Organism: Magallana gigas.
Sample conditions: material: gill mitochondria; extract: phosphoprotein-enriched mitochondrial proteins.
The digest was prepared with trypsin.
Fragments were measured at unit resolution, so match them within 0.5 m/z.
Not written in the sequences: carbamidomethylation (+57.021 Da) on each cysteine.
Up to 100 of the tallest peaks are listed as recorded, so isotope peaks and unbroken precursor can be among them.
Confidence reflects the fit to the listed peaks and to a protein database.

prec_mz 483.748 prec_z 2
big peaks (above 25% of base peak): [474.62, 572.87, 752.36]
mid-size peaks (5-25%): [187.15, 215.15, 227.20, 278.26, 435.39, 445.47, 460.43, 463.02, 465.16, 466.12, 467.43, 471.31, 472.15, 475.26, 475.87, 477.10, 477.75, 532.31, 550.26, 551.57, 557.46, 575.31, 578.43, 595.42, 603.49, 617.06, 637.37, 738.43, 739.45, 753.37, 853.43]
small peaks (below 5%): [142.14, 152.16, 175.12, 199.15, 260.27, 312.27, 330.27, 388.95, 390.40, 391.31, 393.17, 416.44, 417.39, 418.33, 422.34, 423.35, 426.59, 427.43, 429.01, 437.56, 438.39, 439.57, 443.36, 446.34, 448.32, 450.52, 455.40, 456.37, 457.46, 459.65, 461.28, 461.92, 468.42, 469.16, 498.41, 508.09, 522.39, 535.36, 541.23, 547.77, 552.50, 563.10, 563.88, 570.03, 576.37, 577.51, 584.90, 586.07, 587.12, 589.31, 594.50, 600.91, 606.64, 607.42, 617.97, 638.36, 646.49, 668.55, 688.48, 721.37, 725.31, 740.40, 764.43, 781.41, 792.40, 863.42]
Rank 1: LTDSDFIR
Confidence: high
PTMs: none | Elemental formula: C42H67N11O15 | Calculated monoisotopic mass: 965.4818 Da | Matched intensity: 38% | Backbone bonds with an ion: 6 of 7 | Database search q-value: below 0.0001 | Order not shown by the fragments: F6-I7
Fragment matches:
- y1, 175.12
- a2, 187.15
- b2, 215.15
- b3, 330.27
- y3, 435.39
- parent-H2O^2+, 474.62
- y4, 550.26
- y5, 637.37
- y5 isotope, 638.36
- y6, 752.36
- y6 isotope, 753.37
- b7, 792.40
- y7, 853.43